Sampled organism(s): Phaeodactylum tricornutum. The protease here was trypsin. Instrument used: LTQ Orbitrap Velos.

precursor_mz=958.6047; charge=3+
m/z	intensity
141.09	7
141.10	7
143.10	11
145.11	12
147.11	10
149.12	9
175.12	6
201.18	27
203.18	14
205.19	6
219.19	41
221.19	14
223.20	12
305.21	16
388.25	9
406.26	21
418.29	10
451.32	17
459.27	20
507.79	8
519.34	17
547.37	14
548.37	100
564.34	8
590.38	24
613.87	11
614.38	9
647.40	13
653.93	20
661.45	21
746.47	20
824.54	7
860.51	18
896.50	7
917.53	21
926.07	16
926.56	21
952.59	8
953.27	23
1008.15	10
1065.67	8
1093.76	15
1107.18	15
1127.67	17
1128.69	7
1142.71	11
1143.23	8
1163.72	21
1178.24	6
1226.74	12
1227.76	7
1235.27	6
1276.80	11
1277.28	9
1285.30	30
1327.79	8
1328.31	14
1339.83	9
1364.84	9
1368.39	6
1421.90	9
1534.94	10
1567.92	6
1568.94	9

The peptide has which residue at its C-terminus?
Lysine (K).

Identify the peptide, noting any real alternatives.
(+304.21)-TIAGVNGPLVILDNVK(+304.21)LPK(+304.21)
Estimated confidence: 0.99

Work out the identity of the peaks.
[(548.37, "y2"), (590.38, "b3"), (661.45, "y3"), (917.53, "b7"), (1163.72, "b17 2+"), (406.26, "b1"), (653.93, "y6 2+"), (746.47, "b5"), (860.51, "b6"), (519.34, "b2"), (1127.67, "b9"), (451.32, "y1"), (1093.76, "y4"), (1107.18, "b16 2+"), (547.37, "y4 2+"), (647.40, "b4"), (1226.74, "b10"), (1142.71, "y16 2+"), (1421.90, "y7"), (1339.83, "b11"), (952.59, "parent-H2O 3+"), (824.54, "y9 2+"), (1178.24, "y17 2+"), (1567.92, "b13")]

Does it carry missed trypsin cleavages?
The chain stayed uncut after K16, which makes 1.

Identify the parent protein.
Vacuolar proton pump subunit B (PHATRDRAFT_24978, B7FQQ8), residues 35 to 53.

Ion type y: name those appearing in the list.
y1, y2, y3, y4, y6, y7, y9, y16 and y17.